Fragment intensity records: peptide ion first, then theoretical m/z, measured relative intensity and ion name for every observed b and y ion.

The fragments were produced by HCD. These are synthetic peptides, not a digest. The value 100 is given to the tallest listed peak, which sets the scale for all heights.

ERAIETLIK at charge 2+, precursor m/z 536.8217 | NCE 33
-----
147.113:47 "y1"
260.197:25 "y2"
286.151:2 "b2"
350.685:5 "b6++"
373.281:3 "y3"
407.227:2 "b7++"
470.272:4 "b4"
472.300:11 "y8++"
474.329:5 "y4"
599.315:17 "b5"
603.371:3 "y5"
700.362:51 "b6"
716.455:2 "y6"
787.492:4 "y7"
813.446:100 "b7"
926.531:34 "b8"
-----

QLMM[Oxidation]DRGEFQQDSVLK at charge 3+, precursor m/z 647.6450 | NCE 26
-----
147.113:16 "y1"
242.150:12 "b2"
260.197:12 "y2"
409.224:8 "y7++"
446.297:12 "y4"
482.759:13 "y8++"
561.324:19 "y5"
562.747:3 "b9++"
653.841:10 "y11++"
689.383:39 "y6"
711.355:24 "y12++"
784.872:39 "y13++"
817.441:25 "y7"
850.393:100 "y14++"
906.935:12 "y15++"
964.510:13 "y8"
-----

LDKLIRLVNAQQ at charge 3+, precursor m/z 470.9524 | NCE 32
-----
147.076:100 "y1"
229.118:15 "b2"
370.245:9 "b6++"
426.787:9 "b7++"
470.297:36 "b4"
533.343:29 "b9++"
568.861:11 "b10++"
852.567:11 "b7"
951.635:15 "b8"
1136.715:11 "b10"
-----

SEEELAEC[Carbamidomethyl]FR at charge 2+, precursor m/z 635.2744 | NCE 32
-----
175.119:12 "y1"
217.082:64 "b2"
322.187:7 "y2"
341.652:1 "y5++"
346.124:23 "b3"
398.195:2 "y6++"
475.167:15 "b4"
482.218:26 "y3"
588.251:2 "b5"
611.261:44 "y4"
659.288:1 "b6"
682.298:100 "y5"
795.382:58 "y6"
924.424:37 "y7"
1053.467:40 "y8"
-----

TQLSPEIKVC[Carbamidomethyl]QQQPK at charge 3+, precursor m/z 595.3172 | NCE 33
-----
147.113:6 "y1"
230.114:88 "b2"
244.166:40 "y2"
343.198:12 "b3"
372.224:4 "y3"
430.230:3 "b4"
500.283:4 "y4"
508.271:10 "y8++"
564.813:27 "y9++"
628.341:4 "y5"
629.335:7 "y10++"
677.861:100 "y11++"
706.864:1 "b12++"
721.377:57 "y12++"
769.409:6 "b7"
777.919:43 "y13++"
788.372:29 "y6"
841.948:1 "y14++"
887.440:35 "y7"
1015.535:28 "y8"
1128.619:11 "y9"
1257.662:4 "y10"
1354.715:4 "y11"
-----

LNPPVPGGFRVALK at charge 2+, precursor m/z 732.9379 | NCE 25
-----
147.113:1 "y1"
228.134:5 "b2"
260.197:1 "y2"
325.187:1 "b3"
331.234:1 "y3"
422.240:1 "b4"
430.302:1 "y4"
472.787:1 "y9++"
521.308:1 "b5"
522.322:1 "y10++"
570.848:1 "y11++"
586.404:1 "y5"
603.343:1 "b12++"
618.361:1 "b6"
619.374:100 "y12++"
659.885:1 "b13++"
676.396:3 "y13++"
732.404:2 "b8"
790.493:1 "y7"
847.515:1 "y8"
944.568:8 "y9"
1035.573:1 "b10"
1043.636:1 "y10"
1134.642:1 "b11"
1140.689:4 "y11"
1205.679:1 "b12"
1237.742:3 "y12"
1318.763:1 "b13"
-----

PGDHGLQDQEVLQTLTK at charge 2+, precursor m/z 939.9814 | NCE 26
-----
147.113:7 "y1"
248.160:42 "y2"
270.108:2 "b3"
361.245:30 "y3"
407.167:46 "b4"
462.292:54 "y4"
464.189:20 "b5"
539.233:9 "b10++"
577.273:43 "b6"
588.768:20 "b11++"
590.351:32 "y5"
645.310:11 "b12++"
703.435:40 "y6"
705.331:34 "b7"
709.339:35 "b13++"
759.863:37 "b14++"
805.431:100 "y14++"
816.405:15 "b15++"
820.358:68 "b8"
862.944:28 "y15++"
866.929:41 "b16++"
891.455:19 "y16++"
948.417:15 "b9"
1059.604:43 "y9"
1077.460:25 "b10"
1174.631:24 "y10"
1176.528:41 "b11"
1289.612:33 "b12"
1302.690:26 "y11"
1415.774:12 "y12"
1417.671:25 "b13"
1472.796:28 "y13"
1518.718:4 "b14"
1631.802:7 "b15"
-----

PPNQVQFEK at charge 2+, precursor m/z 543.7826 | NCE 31
-----
147.113:39 "y1"
195.113:7 "b2"
276.155:14 "y2"
309.156:4 "b3"
423.224:16 "y3"
437.214:12 "b4"
446.730:3 "y7++"
495.256:100 "y8++"
536.283:22 "b5"
551.282:13 "y4"
650.351:10 "y5"
664.341:35 "b6"
778.409:6 "y6"
811.410:22 "b7"
892.452:21 "y7"
940.452:25 "b8"
989.505:46 "y8"
-----

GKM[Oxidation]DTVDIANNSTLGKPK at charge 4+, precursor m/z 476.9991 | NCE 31
-----
147.113:43 "y1"
186.124:21 "b2"
215.143:12 "y6+++"
244.166:69 "y2"
275.121:17 "b5++"
382.168:16 "b7++"
429.282:29 "y4"
448.186:11 "b4"
479.769:32 "y9++"
515.288:100 "y10++"
542.366:20 "y5"
549.234:37 "b5"
571.830:32 "y11++"
629.344:84 "y12++"
643.414:21 "y6"
648.302:13 "b6"
730.446:14 "y7"
763.329:36 "b7"
844.489:17 "y8"
958.532:19 "y9"
1029.569:19 "y10"
-----

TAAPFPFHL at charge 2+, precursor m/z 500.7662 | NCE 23
-----
132.102:10 "y1"
173.092:55 "b2"
244.129:37 "b3"
269.161:4 "y2"
330.679:4 "y5++"
341.182:2 "b4"
379.205:68 "y6++"
414.724:49 "y7++"
513.282:26 "y4"
660.350:9 "y5"
757.403:100 "y6"
828.440:28 "y7"
869.430:2 "b8"
899.477:2 "y8"
-----

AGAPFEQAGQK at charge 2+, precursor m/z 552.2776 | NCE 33
-----
129.066:17 "b2"
147.113:19 "y1"
200.103:7 "b3"
266.148:2 "y5++"
275.171:2 "y2"
297.156:4 "b4"
332.193:4 "y3"
403.230:5 "y4"
404.203:2 "y7++"
444.224:7 "b5"
452.730:100 "y8++"
488.248:8 "y9++"
531.289:6 "y5"
573.267:3 "b6"
660.331:19 "y6"
807.400:24 "y7"
904.452:26 "y8"
-----